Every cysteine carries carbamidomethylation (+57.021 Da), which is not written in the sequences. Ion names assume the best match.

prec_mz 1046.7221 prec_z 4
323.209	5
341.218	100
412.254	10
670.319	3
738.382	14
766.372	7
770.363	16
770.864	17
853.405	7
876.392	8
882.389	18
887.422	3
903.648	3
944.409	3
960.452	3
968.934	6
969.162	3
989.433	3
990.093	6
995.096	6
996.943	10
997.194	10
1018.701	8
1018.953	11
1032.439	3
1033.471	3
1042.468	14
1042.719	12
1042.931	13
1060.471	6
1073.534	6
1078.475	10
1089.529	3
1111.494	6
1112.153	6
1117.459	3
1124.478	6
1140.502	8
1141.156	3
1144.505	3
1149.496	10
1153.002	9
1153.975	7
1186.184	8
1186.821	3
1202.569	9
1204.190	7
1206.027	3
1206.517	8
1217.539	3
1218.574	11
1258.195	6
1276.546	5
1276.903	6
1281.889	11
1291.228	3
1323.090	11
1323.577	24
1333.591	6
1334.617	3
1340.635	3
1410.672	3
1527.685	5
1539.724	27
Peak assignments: 323.209: y3-18; 341.218: y3; 412.254: y4; 670.319: b12^2+; 738.382: y6; 766.372: b7; 770.363: b14^2+; 770.864: b14^2+ isotope; 853.405: y7; 876.392: y15^2+; 882.389: y22^3+; 887.422: b16^2+; 960.452: b9; 968.934: b17^2+; 989.433: b26^3+; 1032.439: b27^3+; 1033.471: b18^2+; 1042.468: precursor-17^4+; 1042.719: precursor-17^4+ isotope; 1073.534: b10; 1089.529: y9; 1124.478: y19^2+; 1149.496: b30^3+; 1202.569: b11; 1206.027: y20^2+; 1218.574: y10; 1258.195: b32^3+; 1281.889: b33^3+; 1323.090: y22^2+; 1333.591: y11; 1410.672: b13; 1527.685: y13; 1539.724: b14
Candidates, best first:
  ISLGEEHGHLEHAEPHYETHESHGHDEHVDYYAPPK 0.99
Mods: none; Calculated monoisotopic mass: 4182.8481 Da; Bonds covered: 19 of 35; Taxon: Drosophila melanogaster; Measured neutral mass: 4182.859 Da

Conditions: The sample originates from Drosophila melanogaster. Sample details: material: flight muscle. The enzyme used for digestion was trypsin. Instrument: Q Exactive HF, HCD.